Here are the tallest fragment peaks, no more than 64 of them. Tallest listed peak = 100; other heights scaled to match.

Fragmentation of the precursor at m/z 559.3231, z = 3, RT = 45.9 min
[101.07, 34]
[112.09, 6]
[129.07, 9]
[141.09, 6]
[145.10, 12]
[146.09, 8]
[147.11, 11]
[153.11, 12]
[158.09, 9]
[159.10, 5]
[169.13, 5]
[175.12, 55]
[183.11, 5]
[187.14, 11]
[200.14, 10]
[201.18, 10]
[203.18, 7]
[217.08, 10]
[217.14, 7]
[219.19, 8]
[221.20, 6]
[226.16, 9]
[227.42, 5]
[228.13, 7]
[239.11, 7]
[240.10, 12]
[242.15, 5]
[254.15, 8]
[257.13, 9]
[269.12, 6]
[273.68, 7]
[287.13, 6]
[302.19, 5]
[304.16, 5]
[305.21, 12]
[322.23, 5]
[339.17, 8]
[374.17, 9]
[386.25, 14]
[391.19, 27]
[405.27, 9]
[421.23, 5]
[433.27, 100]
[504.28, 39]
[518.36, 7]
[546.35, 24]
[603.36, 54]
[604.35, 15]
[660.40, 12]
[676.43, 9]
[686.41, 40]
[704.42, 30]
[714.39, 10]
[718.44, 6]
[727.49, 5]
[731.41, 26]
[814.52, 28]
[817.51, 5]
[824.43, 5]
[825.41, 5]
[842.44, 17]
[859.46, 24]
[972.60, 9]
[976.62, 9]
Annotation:
- y1 +R, 175.12
- y2 +E, 304.16
- y3 +S, 391.19
- y4 +I, 504.28
- y6 +QV, 731.41
- y7 +Q, 859.46
- b1 +(itraq8)-Q, 433.27
- b2 +L, 546.35
- b4 +GT, 704.42
- b5 +I, 817.51
- y1-17, 158.09
- y2-17, 287.13
- y3-17, 374.17
- y6-17, 714.39
- y7-17, 842.44
- y7-18^2, 421.23
- b4-18, 686.41
- a1, 405.27
- a2, 518.36
- a4, 676.43
- internal-QV-28, 200.14
- internal-SE, 217.08
- internal-QV, 228.13
- internal-IQ, 242.15
- internal-QQ, 257.13
- immonium Q, 101.07
- immonium R-17, 112.09
Putative IDs:
  (itraq8)-QLGTIQQVISER: high
Chemical formula: C65[13C]7H126N21[15N]O23 | Precursor error: -5.8 ppm | Share of listed intensity explained: 60% | Residues whose order the peaks leave open: G3-T4, Q7-V8

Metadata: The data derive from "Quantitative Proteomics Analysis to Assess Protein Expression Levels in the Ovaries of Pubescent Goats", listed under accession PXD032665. The sample was taken from Capra hircus. Sample conditions: strain: Anhui white goat; material: ovary; itraq mix: prepubertal and pubertal ovaries. The digestion used trypsin. Analysis was carried out on Q Exactive HF.